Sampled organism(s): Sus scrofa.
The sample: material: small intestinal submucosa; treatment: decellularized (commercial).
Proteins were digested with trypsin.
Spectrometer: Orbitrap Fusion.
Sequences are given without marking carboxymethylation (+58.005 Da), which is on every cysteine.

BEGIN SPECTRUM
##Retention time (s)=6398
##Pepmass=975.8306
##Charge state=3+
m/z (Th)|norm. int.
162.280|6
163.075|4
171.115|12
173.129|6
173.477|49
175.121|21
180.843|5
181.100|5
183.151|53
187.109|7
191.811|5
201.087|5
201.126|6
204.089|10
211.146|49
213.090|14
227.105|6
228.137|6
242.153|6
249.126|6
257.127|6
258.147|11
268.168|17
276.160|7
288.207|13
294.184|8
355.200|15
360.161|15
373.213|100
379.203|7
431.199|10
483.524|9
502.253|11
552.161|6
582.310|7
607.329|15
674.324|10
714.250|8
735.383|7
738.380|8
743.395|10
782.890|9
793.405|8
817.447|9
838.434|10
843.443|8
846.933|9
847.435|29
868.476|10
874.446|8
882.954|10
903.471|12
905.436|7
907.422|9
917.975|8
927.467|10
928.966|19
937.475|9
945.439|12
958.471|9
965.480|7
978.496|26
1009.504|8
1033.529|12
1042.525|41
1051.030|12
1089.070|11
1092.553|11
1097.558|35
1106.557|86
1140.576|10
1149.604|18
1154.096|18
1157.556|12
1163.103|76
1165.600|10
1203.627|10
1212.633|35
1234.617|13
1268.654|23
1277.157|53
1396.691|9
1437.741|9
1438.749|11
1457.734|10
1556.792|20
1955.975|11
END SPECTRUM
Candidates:
1) ETFAATASQLHSNVVHYVQQIVEPLGS [very high, 99%]
PTMs: none | Formula: C130H201N35O42 | Calculated mass: 2924.4668 Da | Precursor mass error: +1.1 ppm | Bond coverage: 15 of 26 | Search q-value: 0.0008 | Precursor neutral mass: 2924.470 Da | Order not fixed by the main ion series: E1-A5, T6-Q9, L10-H11, S12-V14, G26-S27
Fragment assignments:
163.075  y2
276.160  y3
373.213  y4
502.253  y5
1203.627  y22^2
907.422  b9
1157.556  b11
1457.734  b14
1556.792  b15
847.435  b16^2
928.966  b17^2
1955.975  b18
978.496  b18^2
1042.525  b19^2
1106.557  b20^2
1163.103  b21^2
1212.633  b22^2
1277.157  b23^2
258.147  y3-H2O
355.200  y4-H2O
213.090  b2-H2O
360.161  b3-H2O
431.199  b4-H2O
674.324  b7-H2O
838.434  b16-H2O^2
1033.529  b19-H2O^2
1097.558  b20-H2O^2
1154.096  b21-H2O^2
1268.654  b23-NH3^2
171.115  int. LG
183.151  int. PL-CO
211.146  int. PL
227.105  int. EP
228.137  int. VQ
242.153  int. QL
249.126  int. TF
257.127  int. QQ
268.168  int. PLG